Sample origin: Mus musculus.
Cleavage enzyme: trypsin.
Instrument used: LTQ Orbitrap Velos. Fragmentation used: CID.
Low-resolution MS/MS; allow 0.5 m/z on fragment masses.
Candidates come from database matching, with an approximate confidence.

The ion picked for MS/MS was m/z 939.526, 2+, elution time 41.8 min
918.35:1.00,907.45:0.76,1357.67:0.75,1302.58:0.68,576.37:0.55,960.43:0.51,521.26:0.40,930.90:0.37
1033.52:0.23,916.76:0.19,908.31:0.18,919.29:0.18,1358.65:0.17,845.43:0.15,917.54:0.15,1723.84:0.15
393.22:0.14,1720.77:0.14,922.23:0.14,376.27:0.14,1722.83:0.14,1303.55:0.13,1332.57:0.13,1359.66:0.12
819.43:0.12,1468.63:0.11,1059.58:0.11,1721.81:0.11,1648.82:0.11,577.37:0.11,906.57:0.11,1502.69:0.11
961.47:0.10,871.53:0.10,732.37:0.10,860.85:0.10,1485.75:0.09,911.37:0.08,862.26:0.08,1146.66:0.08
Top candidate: [TMT6plex]-YQPNIDVQDSIK[TMT6plex]
Conf.: 0.99
Intensity explained: 68% | Bonds covered: 8 of 11 | From protein: CD109 antigen (Cd109, Q8R422) | Residues: 1064-1075 | Measured neutral mass: 1877.037 Da
Identified fragments:
918.35 y6+
1357.67 y10+
1302.58 b9+
576.37 y3+
960.43 b6+
521.26 b2+
930.90 p-H2O++
1033.52 y7+
919.29 y6+ isotope
1358.65 y10+ isotope
845.43 b5+
393.22 b1+
376.27 y1+
1303.55 b9+ isotope
819.43 y5+
1059.58 b7+
577.37 y3+ isotope
1502.69 b11+
961.47 b6+ isotope
732.37 b4+
1485.75 y11+
1146.66 y8+